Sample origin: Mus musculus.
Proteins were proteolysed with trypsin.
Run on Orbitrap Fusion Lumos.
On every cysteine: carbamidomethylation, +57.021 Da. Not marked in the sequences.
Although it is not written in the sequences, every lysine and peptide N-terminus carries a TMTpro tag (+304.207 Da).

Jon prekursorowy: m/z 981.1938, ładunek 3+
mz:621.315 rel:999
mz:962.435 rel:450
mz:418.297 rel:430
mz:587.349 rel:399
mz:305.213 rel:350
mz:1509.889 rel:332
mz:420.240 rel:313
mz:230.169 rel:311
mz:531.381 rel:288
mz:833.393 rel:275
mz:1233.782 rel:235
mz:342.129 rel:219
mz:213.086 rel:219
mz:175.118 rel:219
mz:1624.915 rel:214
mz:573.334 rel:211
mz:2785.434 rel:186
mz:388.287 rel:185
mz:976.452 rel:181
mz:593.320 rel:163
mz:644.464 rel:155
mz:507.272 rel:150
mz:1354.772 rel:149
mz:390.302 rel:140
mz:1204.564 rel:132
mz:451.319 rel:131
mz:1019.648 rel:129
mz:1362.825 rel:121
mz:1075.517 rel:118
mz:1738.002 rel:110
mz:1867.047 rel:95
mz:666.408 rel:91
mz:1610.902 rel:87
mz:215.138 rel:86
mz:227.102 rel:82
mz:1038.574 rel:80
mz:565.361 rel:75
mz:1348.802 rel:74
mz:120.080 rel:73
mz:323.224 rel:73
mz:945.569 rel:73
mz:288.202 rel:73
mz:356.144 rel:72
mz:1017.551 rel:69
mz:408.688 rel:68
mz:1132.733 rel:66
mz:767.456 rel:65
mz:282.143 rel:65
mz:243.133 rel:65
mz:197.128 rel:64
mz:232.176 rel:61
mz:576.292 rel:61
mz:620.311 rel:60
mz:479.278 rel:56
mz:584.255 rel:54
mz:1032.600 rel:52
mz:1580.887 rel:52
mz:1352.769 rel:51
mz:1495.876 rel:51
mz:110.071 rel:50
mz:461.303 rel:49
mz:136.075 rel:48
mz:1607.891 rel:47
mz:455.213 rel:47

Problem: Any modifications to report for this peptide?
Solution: Modifications to report: none.

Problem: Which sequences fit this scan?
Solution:
* DSNPDEIEIDFETLKPTTLR (confidence 0.99)

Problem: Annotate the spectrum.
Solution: [(120.08, "immonium F"), (175.12, "y1"), (197.13, "int(TL-H2O)"), (213.09, "int(PD)"), (215.14, "int(TL)"), (243.13, "int(EI)"), (288.20, "y2"), (305.21, "intact tag"), (342.13, "int(PDE)"), (420.24, "b1"), (455.21, "int(PDEI)"), (479.28, "a2"), (507.27, "b2"), (584.26, "int(PDEIE)"), (587.35, "y5"), (593.32, "a3"), (621.32, "b3"), (833.39, "b5"), (962.44, "b6"), (1019.65, "y6"), (1075.52, "b7"), (1132.73, "y7"), (1204.56, "b8"), (1233.78, "y8"), (1362.83, "y9"), (1509.89, "y10"), (1607.89, "y11-NH3"), (1624.92, "y11"), (1738.00, "y12"), (1867.05, "y13")]

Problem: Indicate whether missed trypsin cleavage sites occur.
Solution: None.

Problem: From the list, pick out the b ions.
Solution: b1, b2, b3, b5, b6, b7 and b8.

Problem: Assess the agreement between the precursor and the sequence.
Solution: The calculated m/z comes out at 981.1932, for an error of +0.6 ppm.